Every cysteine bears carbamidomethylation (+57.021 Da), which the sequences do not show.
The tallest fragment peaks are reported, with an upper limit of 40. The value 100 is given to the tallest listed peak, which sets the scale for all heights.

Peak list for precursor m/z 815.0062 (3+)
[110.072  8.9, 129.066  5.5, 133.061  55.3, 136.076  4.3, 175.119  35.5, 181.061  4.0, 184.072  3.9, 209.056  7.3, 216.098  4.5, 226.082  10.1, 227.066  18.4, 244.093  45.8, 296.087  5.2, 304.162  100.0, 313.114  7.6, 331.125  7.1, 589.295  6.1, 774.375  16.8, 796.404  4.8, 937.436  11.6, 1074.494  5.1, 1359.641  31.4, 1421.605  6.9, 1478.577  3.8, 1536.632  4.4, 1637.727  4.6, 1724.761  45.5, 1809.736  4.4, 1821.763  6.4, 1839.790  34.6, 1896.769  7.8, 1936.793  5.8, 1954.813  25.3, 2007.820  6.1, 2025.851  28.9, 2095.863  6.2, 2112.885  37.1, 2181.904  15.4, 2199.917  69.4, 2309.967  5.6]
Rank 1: DQSSADDSYDREHYGQGIDER
How sure: very strong
Other possibilities: none
PTMs: none
Elemental formula: C98H143N31O43
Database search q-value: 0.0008
Measured neutral mass: 2441.997 Da
Residues whose order the peaks leave open: D1-Q2, Y9-D10, R11-E12, G15-Q16, G17-D19
Ion assignments: 110.07: imm(H); 136.08: imm(Y); 175.12: y1; 216.10: a2; 226.08: b2-H2O; 227.07: b2-NH3; 244.09: b2; 304.16: y2; 313.11: b3-H2O; 331.13: b3; 589.30: y5; 774.38: y7; 937.44: y8; 1074.49: y9; 1359.64: y11; 1637.73: y13; 1724.76: y14; 1821.76: y15-H2O; 1839.79: y15; 1936.79: y16-H2O; 1954.81: y16; 2025.85: y17; 2095.86: y18-NH3; 2112.89: y18; 2181.90: y19-H2O; 2199.92: y19; 2309.97: y20-H2O

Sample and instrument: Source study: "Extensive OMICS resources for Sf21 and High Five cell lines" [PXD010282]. Species listed for the study: Spodoptera frugiperda and Trichoplusia ni. Conditions of this sample: strain: Sf21; material: cells; extract: tryptic peptides, high pH reversed-phase prefractionated; method: MaxQuant Andromeda peak list, HCD FTMS. Enzyme: trypsin. Where isotope peaks gave a fragment's charge, it was converted to its singly charged m/z.